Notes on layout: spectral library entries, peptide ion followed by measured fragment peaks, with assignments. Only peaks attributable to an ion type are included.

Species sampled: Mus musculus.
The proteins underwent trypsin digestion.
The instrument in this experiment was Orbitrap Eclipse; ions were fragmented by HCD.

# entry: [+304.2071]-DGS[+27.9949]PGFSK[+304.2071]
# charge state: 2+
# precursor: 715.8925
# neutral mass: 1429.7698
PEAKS
[120.0807, 7%] (immonium F)
[305.2142, 64%] (tag ion)
[420.2408, 100%] (b1)
[451.3195, 81%] (y1)
[477.2622, 44%] (b2)
[538.3515, 73%] (y2)
[564.2945, 40%] (a3)
[592.2894, 62%] (b3)
[685.4196, 28%] (y3)
[742.4408, 20%] (y4)
[746.3626, 37%] (b5)
[839.4936, 92%] (y5)
[865.4372, 50%] (a6)
[893.4316, 44%] (b6)
[936.5083, 13%] (y6-18)
[952.4683, 13%] (a7)
[954.5226, 10%] (y6)
[962.4504, 11%] (b7-18)
[980.4640, 27%] (b7)
[1011.5415, 60%] (y7)
$$$$
Chance of being right: 90%